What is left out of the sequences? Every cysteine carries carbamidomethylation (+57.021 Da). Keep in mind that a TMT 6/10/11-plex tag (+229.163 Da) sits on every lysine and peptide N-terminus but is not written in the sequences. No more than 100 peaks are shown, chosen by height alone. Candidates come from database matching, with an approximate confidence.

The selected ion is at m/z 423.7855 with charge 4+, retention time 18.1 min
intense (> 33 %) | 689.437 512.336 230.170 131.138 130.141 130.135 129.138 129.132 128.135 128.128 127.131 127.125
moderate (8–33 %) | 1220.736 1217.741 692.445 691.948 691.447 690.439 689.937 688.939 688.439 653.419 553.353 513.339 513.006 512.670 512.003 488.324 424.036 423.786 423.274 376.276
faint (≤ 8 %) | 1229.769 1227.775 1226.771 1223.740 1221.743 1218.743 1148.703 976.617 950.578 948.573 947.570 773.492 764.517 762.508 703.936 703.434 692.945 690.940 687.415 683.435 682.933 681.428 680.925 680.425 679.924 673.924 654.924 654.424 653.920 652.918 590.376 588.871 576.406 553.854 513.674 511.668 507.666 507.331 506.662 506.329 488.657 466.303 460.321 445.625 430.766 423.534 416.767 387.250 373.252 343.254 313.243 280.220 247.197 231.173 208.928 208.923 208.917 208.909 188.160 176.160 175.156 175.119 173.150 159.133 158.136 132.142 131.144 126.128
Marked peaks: 376.276: y1 +K, 460.321: y4^2 +SVK, 553.353: y6^2 +GE, 773.492: b3 +KGE, 387.250: b3^2, 430.766: b4^2 +S, 423.786: precursor^4, 230.170: tag ion, 126.128: reporter ion, 127.125: reporter ion, 127.131: reporter ion, 128.128: reporter ion, 128.135: reporter ion, 129.132: reporter ion, 129.138: reporter ion, 130.135: reporter ion, 130.141: reporter ion, 131.138: reporter ion, 131.144: reporter ion, 132.142: reporter ion 13C, 231.173: tag ion 13C, 424.036: precursor^4 13C, 553.854: y6^2 13C
Putative peptide: KGESVKK, probability 0.90
PTMs: only the fixed ones
Precursor error: +0.7 ppm
Matched intensity: 62%
Bond coverage: 4 of 6
Species: Homo sapiens
Observed mass: 1691.113 Da
Order not shown by the fragments: G2-E3, V5-K6

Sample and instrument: In terms of species, the sample is from Homo sapiens. Sample conditions: run type: fraction series; material: cells; fraction: 7. The enzyme used for digestion was trypsin. Fragment spectra were generated by HCD and measured on Q Exactive HF.